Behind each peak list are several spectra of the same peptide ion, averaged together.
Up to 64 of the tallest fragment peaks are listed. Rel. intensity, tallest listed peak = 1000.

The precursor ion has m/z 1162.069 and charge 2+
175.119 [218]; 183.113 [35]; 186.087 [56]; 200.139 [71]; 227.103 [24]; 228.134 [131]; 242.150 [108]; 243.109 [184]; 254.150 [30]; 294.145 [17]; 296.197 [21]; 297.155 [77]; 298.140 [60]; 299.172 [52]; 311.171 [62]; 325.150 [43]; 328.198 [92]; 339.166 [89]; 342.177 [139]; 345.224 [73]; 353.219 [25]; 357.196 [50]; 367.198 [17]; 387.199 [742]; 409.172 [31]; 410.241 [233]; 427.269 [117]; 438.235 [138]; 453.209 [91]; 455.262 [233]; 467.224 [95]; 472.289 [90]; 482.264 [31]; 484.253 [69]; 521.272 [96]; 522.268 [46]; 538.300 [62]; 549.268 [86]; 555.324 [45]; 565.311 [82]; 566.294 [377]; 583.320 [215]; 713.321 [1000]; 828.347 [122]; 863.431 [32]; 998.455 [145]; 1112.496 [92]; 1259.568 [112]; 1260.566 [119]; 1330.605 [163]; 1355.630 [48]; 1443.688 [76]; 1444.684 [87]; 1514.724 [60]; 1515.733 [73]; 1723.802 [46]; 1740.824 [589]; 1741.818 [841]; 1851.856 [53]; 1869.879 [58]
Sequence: VGANLQPEALAFNGIDPNDPDR
ID confidence: firm, 99%
Elemental formula: C100H155N29O35
Theoretical neutral mass: 2322.1240 Da
Protein match: Ribonuclease T (rnt, P30014)
Protein's organism: Escherichia coli
Order taken from the database: V1-A3, P7-E8, G14-I15, P17-D19, P20-D21
Peak assignments:
175.12 y1+
387.20 y3+
713.32 y6+
828.35 y7+
998.46 y9+
1112.50 y10+
1259.57 y11+
1330.61 y12+
1443.69 y13+
1514.72 y14+
1740.82 y16+
228.13 b3+
342.18 b4+
455.26 b5+
583.32 b6+
1723.80 y16-NH3+
1851.86 y17-NH3+
325.15 b4-NH3+
438.24 b5-NH3+
565.31 b6-H2O+
566.29 b6-NH3+
863.43 b9-NH3+
200.14 a3+
427.27 a5+
555.32 a6+
186.09 internal AN
227.10 internal PE
242.15 internal LQ
243.11 internal GAN
298.14 internal PEA
299.17 internal ANL
482.26 internal PEALA
1260.57 y11+ iso1
1444.68 y13+ iso1
1515.73 y14+ iso1
1741.82 y16+ iso1

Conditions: organism=Escherichia coli. Fragmentation was carried out by HCD.